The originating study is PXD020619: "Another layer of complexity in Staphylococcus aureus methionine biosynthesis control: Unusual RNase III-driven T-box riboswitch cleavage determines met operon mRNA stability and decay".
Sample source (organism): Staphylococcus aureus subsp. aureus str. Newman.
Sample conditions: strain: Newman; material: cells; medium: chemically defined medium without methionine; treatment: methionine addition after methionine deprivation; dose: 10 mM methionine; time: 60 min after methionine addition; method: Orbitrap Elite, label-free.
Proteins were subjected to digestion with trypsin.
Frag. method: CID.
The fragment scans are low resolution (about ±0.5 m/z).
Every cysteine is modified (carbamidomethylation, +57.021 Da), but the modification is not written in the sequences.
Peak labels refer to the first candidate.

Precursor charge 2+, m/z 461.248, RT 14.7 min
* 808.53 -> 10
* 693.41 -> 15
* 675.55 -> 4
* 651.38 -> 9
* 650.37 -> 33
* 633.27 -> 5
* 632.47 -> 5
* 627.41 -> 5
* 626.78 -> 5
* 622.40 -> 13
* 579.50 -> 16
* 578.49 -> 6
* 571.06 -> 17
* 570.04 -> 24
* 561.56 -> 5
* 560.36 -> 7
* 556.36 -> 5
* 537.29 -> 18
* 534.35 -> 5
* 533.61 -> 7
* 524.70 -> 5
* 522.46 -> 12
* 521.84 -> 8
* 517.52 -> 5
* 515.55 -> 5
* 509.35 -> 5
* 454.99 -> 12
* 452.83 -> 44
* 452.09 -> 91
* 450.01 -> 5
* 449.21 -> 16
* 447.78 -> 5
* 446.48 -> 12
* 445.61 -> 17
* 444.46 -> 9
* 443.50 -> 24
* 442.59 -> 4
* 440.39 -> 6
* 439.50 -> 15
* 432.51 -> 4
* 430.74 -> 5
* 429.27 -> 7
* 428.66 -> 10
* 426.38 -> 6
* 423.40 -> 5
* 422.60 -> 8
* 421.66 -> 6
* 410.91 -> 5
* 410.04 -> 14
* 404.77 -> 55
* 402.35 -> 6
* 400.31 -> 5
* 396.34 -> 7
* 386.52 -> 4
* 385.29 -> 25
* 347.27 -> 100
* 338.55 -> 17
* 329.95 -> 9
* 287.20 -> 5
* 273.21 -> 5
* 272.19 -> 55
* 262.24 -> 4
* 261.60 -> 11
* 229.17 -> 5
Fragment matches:
- y2, 272.19
- y3, 385.29
- y4, 522.46
- y5, 579.50
- y6, 693.41
- y6++, 347.27
- y7, 808.53
- y7++, 404.77
- b2, 229.17
- b4, 400.31
- b5, 537.29
- b6, 650.37
- b6-NH3, 633.27
- a6, 622.40
- p-H2O++, 452.09
- b6 isotope, 651.38
Candidates: {"IDNGHIPR": "very strong, 99%"}
Monoisotopic mass: 920.4828 Da | Intensity explained: 52% | Cleavages seen: 6 of 7 | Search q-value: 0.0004 | Source protein: 4-amino-4-deoxychorismate lyase (pabC, A0A0H3KBG6) | Organism: Staphylococcus aureus | Observed mass: 920.481 Da